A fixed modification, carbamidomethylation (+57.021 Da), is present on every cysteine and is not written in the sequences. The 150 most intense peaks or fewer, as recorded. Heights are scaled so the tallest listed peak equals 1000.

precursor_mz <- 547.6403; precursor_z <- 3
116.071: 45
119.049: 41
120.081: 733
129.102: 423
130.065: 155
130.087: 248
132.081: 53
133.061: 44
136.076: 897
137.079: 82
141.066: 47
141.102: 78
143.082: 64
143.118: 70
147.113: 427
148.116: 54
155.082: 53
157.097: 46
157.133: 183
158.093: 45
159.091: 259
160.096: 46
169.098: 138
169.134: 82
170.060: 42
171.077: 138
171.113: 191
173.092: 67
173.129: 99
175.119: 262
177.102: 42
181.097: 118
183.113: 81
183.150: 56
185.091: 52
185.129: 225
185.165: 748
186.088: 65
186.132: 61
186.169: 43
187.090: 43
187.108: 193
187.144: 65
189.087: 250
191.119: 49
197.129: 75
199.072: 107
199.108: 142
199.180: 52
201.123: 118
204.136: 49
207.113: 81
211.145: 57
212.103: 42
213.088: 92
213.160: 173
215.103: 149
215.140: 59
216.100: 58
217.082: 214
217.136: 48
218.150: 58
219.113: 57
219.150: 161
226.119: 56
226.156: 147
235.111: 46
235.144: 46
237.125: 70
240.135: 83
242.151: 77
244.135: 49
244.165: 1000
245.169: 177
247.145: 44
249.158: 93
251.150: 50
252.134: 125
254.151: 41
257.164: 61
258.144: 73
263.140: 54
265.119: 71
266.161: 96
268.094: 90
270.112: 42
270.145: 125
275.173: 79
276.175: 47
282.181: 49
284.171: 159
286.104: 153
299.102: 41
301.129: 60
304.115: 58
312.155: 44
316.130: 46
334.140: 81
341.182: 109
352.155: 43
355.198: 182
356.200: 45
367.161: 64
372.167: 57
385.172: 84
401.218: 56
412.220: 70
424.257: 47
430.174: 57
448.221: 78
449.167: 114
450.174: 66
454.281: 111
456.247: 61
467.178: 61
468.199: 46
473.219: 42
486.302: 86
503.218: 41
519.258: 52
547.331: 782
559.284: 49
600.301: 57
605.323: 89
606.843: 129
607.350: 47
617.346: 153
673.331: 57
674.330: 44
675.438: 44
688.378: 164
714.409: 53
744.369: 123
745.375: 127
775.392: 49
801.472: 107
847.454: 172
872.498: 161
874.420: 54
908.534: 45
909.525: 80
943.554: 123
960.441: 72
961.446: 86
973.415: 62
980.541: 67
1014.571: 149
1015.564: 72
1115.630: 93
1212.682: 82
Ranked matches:
#1 VISEPTAAALAYGLHK: 99%
Modifications: none; Chemical formula: C75H121N19O22; Theoretical neutral mass: 1639.8934 Da; Precursor error: +3.5 ppm; Backbone bonds with an ion: 12 of 15; Organism: Caenorhabditis elegans
Matched peaks: 147.113 [y1]; 284.171 [y2]; 454.281 [y4]; 617.346 [y5]; 688.378 [y6]; 801.472 [y7]; 872.498 [y8]; 943.554 [y9]; 1014.571 [y10]; 1115.630 [y11]; 1212.682 [y12]; 606.843 [y12++]; 213.160 [b2]; 129.102 [y1-H2O]; 130.087 [y1-NH3]; 266.161 [y2-H2O]; 282.181 [b3-H2O]; 185.165 [a2]; 252.134 [int(PTA-H2O)]; 270.145 [int(PTA)]; 341.182 [int(PTAA)]; 412.220 [int(PTAAA)]; 136.076 [imm(Y)]; 137.079 [imm(Y) 13C]; 148.116 [y1 13C]; 186.169 [a2 13C]; 607.350 [y12++ 13C]

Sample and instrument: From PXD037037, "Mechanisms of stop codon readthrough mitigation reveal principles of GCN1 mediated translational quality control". The study covers Caenorhabditis elegans and Homo sapiens. Proteolysis: trypsin. Spectra were recorded on Q Exactive HF using HCD fragmentation.